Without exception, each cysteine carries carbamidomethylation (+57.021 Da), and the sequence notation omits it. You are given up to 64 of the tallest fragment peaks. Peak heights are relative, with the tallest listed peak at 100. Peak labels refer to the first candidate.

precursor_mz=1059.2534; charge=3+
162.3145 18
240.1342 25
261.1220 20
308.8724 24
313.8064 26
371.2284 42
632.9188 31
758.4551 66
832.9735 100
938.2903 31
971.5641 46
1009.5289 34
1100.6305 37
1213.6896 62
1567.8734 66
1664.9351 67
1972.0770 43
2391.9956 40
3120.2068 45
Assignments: 832.9735 is y16++; 1664.9351 is y16+; 758.4551 is y7+; 1567.8734 is y15+; 1213.6896 is y11+; 971.5641 is y9+; 371.2284 is b4+; 240.1342 is b3-H2O+
Best match: GTVIIVATEGQTIDIPPGSILENVVVQGSLR (low, 60%)
Neutral mass: 3174.738 Da

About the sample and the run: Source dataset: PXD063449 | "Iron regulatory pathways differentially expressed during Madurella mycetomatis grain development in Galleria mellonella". Sample from Madurella mycetomatis. The sample: strain: MM55; material: mycelia; treatment: iron limitation; time: 7 days; medium: iron-deplete yeast nitrogen base with glucose and glutamine, pH 6.5; extract: SDS lysate, FASP tryptic digest. Enzyme used for proteolysis: trypsin. Spectra from Q Exactive, fragmentation method HCD.